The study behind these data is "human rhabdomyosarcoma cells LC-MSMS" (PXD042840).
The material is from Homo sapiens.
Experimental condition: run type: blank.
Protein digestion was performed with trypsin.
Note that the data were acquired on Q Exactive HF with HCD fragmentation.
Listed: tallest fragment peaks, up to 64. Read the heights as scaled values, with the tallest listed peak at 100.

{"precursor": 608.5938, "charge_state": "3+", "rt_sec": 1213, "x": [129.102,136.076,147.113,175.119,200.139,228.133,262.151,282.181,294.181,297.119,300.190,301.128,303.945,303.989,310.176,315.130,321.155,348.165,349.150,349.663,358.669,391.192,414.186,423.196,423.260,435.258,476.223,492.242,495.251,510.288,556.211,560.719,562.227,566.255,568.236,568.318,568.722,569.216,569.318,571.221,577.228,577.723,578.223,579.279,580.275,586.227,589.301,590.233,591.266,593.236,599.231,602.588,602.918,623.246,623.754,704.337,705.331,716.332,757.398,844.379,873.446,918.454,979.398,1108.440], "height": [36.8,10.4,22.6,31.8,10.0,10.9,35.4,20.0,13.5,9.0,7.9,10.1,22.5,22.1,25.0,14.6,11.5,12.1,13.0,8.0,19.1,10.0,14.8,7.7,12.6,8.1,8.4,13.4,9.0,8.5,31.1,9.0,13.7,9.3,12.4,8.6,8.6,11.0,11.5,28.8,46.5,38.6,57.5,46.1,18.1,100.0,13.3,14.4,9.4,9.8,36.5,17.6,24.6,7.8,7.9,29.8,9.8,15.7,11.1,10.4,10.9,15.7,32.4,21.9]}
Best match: RDFGLDC[Carbamidomethyl]DEHSTESR
Confidence: 99%
Elemental formula: C72H110N24O30S
Theoretical neutral mass: 1822.7540 Da
Precursor error: +3.0 ppm
Share of listed intensity explained: 30%
Bond coverage: 10 of 14
From protein: Growth/differentiation factor 8 (MSTN, O14793)
Location: 266-280
Peaks accounted for:
579.279: y5
262.151: y2
979.398: b8
175.119: y1
704.337: b6
602.918: precursor-NH3^3+
1108.440: b9
358.669: y6^2+
602.588: precursor-H2O^3+
716.332: y6
414.186: y7-H2O^2+
492.242: y4
589.301: b5
391.192: y3
560.719: y9^2+
476.223: b4
349.663: y6-H2O^2+
623.246: b10^2+
423.196: y7^2+